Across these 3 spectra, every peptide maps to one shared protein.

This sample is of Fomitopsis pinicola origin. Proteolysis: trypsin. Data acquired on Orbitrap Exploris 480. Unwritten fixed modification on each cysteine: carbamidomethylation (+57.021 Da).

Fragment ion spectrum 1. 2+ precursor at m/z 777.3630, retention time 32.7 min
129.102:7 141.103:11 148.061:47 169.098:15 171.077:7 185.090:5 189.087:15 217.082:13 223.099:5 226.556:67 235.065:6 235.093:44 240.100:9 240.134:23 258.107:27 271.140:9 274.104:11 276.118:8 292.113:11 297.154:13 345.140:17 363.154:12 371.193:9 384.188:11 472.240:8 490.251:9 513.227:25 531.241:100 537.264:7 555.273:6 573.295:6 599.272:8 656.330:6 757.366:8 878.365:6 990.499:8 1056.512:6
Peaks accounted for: 148.061 is y1, 235.093 is y2, 292.113 is y3, 363.154 is y4, 531.241 is y6, 189.087 is b2, 276.118 is b3, 490.251 is b5, 217.082 is y2-H2O, 274.104 is y3-H2O, 345.140 is y4-H2O, 513.227 is y6-H2O, 171.077 is b2-H2O, 258.107 is b3-H2O, 371.193 is b4-H2O, 472.240 is b5-H2O, 141.103 is int PA-CO, 169.098 is int PA, 240.134 is int PAA, 297.154 is int PAAG, 384.188 is int PAAGS
Peptide: TSSITTTTTEPAAGSE
Reliability: 99%
Not ruled out: none

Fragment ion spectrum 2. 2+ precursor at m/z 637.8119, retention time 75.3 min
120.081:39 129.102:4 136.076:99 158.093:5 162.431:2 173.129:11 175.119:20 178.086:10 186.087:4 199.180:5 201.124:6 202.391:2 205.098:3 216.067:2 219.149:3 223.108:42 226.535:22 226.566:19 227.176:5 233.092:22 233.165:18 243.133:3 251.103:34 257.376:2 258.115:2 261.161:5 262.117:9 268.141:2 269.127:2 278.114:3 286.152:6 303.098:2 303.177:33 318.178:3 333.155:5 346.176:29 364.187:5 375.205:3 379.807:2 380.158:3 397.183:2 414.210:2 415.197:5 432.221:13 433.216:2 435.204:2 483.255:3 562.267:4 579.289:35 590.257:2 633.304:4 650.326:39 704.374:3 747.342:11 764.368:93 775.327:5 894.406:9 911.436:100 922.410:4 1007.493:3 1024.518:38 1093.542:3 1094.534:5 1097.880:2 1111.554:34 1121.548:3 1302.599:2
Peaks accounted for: 175.119 is y1, 303.177 is y2, 432.221 is y3, 579.289 is y4, 650.326 is y5, 764.368 is y6, 911.436 is y7, 1024.518 is y8, 1111.554 is y9, 251.103 is b2, 364.187 is b3, 158.093 is y1-NH3, 286.152 is y2-NH3, 414.210 is y3-H2O, 415.197 is y3-NH3, 562.267 is y4-NH3, 633.304 is y5-NH3, 747.342 is y6-NH3, 894.406 is y7-NH3, 1007.493 is y8-NH3, 1093.542 is y9-H2O, 1094.534 is y9-NH3, 233.092 is b2-H2O, 346.176 is b3-H2O, 223.108 is a2, 173.129 is int SL-CO, 186.087 is int NA, 201.124 is int SL, 233.165 is int LF-CO, 261.161 is int LF, 262.117 is int FN, 333.155 is int FNA, 375.205 is int LFN, 120.081 is F immonium, 136.076 is Y immonium
Peptide: YSLFNAFEQR
Reliability: 99%
Not ruled out: none

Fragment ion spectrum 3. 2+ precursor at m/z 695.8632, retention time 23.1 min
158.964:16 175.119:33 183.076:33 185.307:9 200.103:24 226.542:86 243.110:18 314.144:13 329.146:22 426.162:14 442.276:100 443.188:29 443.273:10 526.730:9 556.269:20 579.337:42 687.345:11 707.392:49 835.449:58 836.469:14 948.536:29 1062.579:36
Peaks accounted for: 175.119 is y1, 442.276 is y4, 579.337 is y5, 707.392 is y6, 835.449 is y7, 948.536 is y8, 1062.579 is y9, 329.146 is b3, 443.188 is b4, 556.269 is b5, 183.076 is b2-H2O, 426.162 is b4-NH3, 687.345 is p-NH3++, 200.103 is int AQ, 243.110 is int QN, 314.144 is int AQN
Peptide: [Acetyl]-SAQNLQQHPAVR
Reliability: 99%
Not ruled out: none

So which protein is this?
Protein YOP1 (FOMPIDRAFT_1124144, S8E4K5, Fomitopsis schrenkii).

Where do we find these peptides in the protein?
SAQNLQQHPAVR (2-13), YSLFNAFEQR (33-42), TSSITTTTTEPAAGSE (165-180).

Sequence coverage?
They cover 21% of the protein, 38 of its 180 residues.